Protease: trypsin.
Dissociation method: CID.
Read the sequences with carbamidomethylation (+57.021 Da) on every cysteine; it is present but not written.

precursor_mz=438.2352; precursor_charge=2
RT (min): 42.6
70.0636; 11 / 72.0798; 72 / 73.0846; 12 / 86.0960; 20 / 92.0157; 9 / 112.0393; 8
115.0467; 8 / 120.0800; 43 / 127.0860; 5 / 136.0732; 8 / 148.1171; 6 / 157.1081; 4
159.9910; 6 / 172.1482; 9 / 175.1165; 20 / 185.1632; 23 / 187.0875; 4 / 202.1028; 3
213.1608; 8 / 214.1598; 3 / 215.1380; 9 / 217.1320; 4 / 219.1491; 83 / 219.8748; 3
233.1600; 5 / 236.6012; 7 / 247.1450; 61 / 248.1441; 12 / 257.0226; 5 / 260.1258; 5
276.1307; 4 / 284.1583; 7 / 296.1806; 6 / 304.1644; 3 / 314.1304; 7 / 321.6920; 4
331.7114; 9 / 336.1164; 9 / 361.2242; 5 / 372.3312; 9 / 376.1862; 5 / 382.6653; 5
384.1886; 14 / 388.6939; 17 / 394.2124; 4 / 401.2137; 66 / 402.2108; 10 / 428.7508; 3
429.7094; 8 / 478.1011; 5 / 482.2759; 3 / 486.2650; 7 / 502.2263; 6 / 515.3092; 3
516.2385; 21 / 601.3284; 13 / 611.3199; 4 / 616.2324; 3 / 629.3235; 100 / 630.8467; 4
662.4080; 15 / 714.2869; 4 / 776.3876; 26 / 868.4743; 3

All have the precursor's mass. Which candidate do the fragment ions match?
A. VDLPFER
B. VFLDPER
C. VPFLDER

VFLDPER, listed as B. b and y ions with a match: 4 for A, 8 for B and 4 for C.

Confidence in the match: secure, 99%
Peak identities: y(5) (629.3235) | a(2) (219.1491) | imm(V) (72.0798) | y(3) (401.2137) | b(2) (247.1450) | imm(F) (120.0800) | y(6) (776.3876) | y(4) (516.2385) | imm(L/I) (86.0960) | y(1) (175.1165) | y(6)^2+ (388.6939) | y(3)-NH3 (384.1886) | imm(V) 13C (73.0846) | imm(P) (70.0636) | int FLD (376.1862) | y(1)-H2O (157.1081) | y(5)-H2O (611.3199) | y(2) (304.1644)